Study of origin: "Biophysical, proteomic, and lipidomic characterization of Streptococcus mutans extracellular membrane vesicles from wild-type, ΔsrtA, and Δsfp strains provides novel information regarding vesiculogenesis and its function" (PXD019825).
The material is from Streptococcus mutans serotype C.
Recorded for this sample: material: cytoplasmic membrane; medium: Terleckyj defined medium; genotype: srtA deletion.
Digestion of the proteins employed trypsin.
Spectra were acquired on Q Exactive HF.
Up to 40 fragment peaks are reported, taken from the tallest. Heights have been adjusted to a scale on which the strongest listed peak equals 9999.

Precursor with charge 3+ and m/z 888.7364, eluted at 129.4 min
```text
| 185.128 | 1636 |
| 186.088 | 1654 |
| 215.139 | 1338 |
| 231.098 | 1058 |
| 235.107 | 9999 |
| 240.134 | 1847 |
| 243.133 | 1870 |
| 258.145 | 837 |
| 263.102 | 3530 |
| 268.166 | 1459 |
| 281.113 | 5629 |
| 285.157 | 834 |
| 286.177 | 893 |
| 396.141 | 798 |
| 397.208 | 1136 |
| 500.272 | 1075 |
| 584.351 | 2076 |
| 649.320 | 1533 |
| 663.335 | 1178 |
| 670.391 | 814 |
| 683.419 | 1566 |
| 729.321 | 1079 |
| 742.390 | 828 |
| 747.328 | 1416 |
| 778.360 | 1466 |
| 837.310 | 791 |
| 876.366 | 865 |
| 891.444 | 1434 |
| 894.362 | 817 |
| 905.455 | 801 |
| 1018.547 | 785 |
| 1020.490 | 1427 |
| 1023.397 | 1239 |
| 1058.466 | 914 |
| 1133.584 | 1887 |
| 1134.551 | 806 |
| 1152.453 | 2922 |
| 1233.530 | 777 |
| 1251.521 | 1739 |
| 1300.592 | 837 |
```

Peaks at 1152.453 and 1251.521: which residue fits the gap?
The two peaks differ by 99.068; this matches valine (V), residue mass 99.068.

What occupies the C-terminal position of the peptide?
Aspartate, D.

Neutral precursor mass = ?
Taking the proton mass 1.00728 off the m/z and then multiplying by 3 gives 2663.187 Da.

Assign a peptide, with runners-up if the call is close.
ALTEC[Carbamidomethyl]ATM[Oxidation]EEVLELEKEYIDFD (confidence 0.99)

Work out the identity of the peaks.
185.13 b2
215.14 LT internal
231.10 TE internal
240.13 EK-H2O internal
243.13 LE internal
258.15 EK internal
263.10 y2-H2O
268.17 b3-H2O
281.11 y2
286.18 b3
396.14 y3
397.21 b4-H2O
500.27 ELEK internal
729.32 b7-H2O
747.33 b7
876.37 b8-H2O
894.36 b8
1058.47 y8
1152.45 b10
1251.52 b11
1300.59 y10